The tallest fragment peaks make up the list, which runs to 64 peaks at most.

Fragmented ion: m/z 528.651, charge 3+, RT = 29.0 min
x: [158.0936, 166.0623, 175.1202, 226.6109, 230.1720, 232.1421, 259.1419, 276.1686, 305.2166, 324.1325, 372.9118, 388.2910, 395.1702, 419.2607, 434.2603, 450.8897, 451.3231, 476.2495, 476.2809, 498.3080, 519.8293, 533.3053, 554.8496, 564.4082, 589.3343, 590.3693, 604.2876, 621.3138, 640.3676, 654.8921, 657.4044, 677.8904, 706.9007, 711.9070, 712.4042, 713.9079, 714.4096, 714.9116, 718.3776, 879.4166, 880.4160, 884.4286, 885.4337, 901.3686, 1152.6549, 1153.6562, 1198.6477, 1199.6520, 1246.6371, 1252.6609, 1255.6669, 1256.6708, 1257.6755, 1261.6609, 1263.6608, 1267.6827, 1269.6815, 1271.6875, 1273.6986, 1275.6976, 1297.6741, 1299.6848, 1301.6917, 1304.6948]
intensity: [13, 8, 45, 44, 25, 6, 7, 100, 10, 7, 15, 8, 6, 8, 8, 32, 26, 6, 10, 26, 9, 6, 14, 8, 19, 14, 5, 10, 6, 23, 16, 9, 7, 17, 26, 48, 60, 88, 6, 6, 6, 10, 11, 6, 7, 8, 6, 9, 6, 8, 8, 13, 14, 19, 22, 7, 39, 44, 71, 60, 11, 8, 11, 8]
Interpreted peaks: [(158.0936, "y1-NH3"), (175.1202, "y1"), (259.1419, "y2-NH3"), (276.1686, "y2"), (305.2166, "tag ion"), (434.2603, "b1"), (476.2495, "y4"), (498.3080, "b3 2+"), (554.8496, "b4 2+"), (589.3343, "y5"), (590.3693, "b5 2+"), (654.8921, "b6 2+"), (718.3776, "y6")]
Potential peptides:
* [+304.2071]-EK[+304.2071]EIAETR: 99%
Elemental formula: C56[13C]14H120N14[15N]4O22
Calculated monoisotopic mass: 1582.9176 Da
Bonds covered: 7 of 7
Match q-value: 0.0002
Taxon: Mus musculus

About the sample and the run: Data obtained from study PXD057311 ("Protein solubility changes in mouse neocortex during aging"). Biological source: Mus musculus. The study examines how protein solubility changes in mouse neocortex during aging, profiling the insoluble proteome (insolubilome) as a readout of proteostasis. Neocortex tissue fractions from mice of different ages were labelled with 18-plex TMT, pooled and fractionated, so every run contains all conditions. Sample conditions: run type: fraction series; material: neocortex; fraction: basic pH fraction 54. The peptides result from digestion with trypsin. Spectra from Orbitrap Exploris 480, fragmentation method HCD.